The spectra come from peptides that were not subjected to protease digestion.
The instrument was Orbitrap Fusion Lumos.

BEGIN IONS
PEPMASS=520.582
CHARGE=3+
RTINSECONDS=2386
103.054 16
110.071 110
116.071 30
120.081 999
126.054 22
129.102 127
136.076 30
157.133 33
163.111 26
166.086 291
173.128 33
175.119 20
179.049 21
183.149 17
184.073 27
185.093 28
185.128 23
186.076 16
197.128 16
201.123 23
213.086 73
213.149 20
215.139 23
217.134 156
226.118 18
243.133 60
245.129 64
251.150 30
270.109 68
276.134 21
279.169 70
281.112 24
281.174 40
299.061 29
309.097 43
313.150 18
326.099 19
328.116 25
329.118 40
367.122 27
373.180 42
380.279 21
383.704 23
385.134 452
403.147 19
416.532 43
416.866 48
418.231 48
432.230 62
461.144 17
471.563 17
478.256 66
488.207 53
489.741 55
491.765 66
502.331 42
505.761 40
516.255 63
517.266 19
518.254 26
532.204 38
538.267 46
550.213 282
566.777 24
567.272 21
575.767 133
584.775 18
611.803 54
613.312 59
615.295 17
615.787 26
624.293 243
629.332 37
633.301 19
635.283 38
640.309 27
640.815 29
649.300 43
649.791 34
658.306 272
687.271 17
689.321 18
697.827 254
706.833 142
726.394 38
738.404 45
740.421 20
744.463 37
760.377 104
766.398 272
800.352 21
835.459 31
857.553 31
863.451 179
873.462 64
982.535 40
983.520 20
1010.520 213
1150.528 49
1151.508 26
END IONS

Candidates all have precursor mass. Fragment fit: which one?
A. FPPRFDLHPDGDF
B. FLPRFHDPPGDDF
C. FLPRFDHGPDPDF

A, sequence FPPRFDLHPDGDF.

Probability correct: 0.99
Matched peaks:
110.07  imm(H)
120.08  imm(F)
166.09  y1
185.09  PD-CO internal
213.09  PD internal
217.13  a2
245.13  b2
251.15  LH internal
270.11  PDG internal
281.11  y2
385.13  PDGD internal
505.76  b8 2+
516.26  PRFD internal
532.20  y5-H2O
550.21  y5
611.80  b10 2+
613.31  PPRFD internal
640.31  b11 2+
640.82  b11 2+ isotope
649.30  y11-H2O 2+
649.79  y11-NH3 2+
658.31  y11 2+
687.27  y6
697.83  b12 2+
706.83  y12 2+
726.39  PPRFDL internal
760.38  b6
766.40  PRFDLH internal
800.35  y7
873.46  b7
1010.52  b8